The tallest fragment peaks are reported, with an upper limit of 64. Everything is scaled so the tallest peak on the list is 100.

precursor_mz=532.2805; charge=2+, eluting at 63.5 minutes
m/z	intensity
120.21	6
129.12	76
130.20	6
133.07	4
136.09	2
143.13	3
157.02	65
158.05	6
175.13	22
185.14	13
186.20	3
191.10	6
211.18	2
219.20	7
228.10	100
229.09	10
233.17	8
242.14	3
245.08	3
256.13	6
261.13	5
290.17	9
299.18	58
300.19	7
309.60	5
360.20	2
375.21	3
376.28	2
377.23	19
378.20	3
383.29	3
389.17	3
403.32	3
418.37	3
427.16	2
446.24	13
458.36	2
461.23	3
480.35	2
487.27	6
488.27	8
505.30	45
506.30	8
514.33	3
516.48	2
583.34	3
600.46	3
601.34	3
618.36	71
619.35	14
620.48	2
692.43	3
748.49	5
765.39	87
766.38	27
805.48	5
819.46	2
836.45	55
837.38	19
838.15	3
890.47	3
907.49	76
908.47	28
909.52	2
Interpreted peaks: 175.13 [y1 +R], 290.17 [y2 +D], 377.23 [y3 +S], 505.30 [y4 +Q], 618.36 [y5 +L], 765.39 [y6 +F], 383.29 [y6^2+], 836.45 [y7 +A], 907.49 [y8 +A], 157.02 [b1 +[+43.0058]-I], 228.10 [b2 +A], 299.18 [b3 +A], 446.24 [b4 +F], 360.20 [y3-NH3], 487.27 [y4-H2O], 488.27 [y4-NH3], 601.34 [y5-NH3], 819.46 [y7-NH3], 890.47 [y8-NH3], 129.12 [a1], 120.21 [imm. F], 378.20 [y3 M+1], 506.30 [y4 M+1], 619.35 [y5 M+1], 766.38 [y6 M+1], 837.38 [y7 M+1], 908.47 [y8 M+1]
Best match: [+43.0058]-IAAFLQSDR
Match probability: 90%
Not ruled out: none
Modifications: carbamylation on the N-terminus
Formula: C46H74N14O15
Theoretical neutral mass: 1062.5458 Da
Mass error: +0.6 ppm
Intensity explained: 85%
Protein match: Glutathione S-transferase Mu 5 (Gstm5, P48774)
Observed mass: 1062.546 Da
Order taken from the database: none

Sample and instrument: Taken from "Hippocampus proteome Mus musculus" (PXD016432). The sample was prepared from Mus musculus. Digestion of the proteins employed trypsin. Instrument = Orbitrap Fusion ETD; fragmentation = HCD. Low-resolution MS/MS; allow 0.5 m/z on fragment masses.